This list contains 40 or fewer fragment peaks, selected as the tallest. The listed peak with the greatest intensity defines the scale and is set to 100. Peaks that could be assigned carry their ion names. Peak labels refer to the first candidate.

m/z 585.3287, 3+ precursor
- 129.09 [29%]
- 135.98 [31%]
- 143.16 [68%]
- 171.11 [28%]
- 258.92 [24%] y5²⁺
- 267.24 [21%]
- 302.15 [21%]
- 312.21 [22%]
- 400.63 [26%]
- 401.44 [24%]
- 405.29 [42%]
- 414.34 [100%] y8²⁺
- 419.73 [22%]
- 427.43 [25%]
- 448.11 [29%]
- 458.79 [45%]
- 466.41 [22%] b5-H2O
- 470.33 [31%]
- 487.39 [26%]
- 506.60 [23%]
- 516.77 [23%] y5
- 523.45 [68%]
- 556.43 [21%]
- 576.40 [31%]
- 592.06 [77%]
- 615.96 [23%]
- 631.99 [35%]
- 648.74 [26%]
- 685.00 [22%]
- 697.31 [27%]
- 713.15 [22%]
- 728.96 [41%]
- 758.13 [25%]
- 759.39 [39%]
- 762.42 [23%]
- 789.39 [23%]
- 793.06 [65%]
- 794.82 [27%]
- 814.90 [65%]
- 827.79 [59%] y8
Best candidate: AVAELKSDIPDVQAGIK
Posterior probability: 90%
Modified residues: none
Molecular formula: C77H132N20O26
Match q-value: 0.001
Measured neutral mass: 1752.964 Da
Order not fixed by the main ion series: A1-I9, P10-V12, Q13-K17

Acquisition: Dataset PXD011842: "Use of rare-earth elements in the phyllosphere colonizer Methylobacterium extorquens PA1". Organism: Methylorubrum extorquens PA1. Sample conditions: strain: PA1; material: bacterial cells. Protease: trypsin. Acquired on Orbitrap Fusion with HCD. Fragment masses are of low resolution, good to about 0.5 m/z.